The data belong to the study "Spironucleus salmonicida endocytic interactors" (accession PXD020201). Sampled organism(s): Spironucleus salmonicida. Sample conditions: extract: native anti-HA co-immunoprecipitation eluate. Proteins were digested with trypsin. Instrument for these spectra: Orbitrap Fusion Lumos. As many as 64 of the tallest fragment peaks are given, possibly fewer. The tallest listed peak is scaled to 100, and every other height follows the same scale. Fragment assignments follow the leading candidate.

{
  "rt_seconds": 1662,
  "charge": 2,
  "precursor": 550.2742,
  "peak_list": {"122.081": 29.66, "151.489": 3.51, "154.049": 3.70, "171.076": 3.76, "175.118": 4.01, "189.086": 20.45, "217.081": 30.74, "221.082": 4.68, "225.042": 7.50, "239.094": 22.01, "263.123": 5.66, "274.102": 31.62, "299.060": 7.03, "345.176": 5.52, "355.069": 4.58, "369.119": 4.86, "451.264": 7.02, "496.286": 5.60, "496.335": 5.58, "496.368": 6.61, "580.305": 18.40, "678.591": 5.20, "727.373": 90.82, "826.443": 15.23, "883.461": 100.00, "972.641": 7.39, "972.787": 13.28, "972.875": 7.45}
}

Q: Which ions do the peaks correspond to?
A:
y7: 883.461
y5: 727.373
b3: 274.102
b2: 217.081
a2: 189.086
y4: 580.305
y6: 826.443
y3: 451.264
y1: 175.118

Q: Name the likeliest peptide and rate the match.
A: SEGVFELYR
Match probability: 99%
Alternative assignments: none